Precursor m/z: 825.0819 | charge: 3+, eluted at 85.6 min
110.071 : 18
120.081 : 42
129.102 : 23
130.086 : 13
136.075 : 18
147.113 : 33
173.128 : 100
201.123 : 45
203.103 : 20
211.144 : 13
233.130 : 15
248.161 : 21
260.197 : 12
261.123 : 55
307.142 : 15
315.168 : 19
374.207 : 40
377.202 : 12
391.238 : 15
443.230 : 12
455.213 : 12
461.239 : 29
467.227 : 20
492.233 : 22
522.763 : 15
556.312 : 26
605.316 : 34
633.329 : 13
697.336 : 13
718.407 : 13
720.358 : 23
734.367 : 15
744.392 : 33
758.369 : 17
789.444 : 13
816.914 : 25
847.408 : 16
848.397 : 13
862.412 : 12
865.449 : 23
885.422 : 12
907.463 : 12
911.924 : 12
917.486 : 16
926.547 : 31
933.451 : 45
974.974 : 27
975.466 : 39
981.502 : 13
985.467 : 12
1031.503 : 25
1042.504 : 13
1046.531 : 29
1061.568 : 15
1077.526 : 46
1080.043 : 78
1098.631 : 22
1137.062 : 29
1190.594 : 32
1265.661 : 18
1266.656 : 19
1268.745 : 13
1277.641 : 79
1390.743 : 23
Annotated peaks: no assignments
Leading candidate: no reliable match
Precursor neutral mass: 2472.224 Da

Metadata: The sample was sourced from Mus musculus. Recorded for this sample: material: primary myoblasts; genotype: floxed control (Tnf flox); time: 2 days differentiation; extract: nuclear protein fraction. Enzymatic digestion was performed using trypsin. Acquisition: HCD on Orbitrap Exploris 480.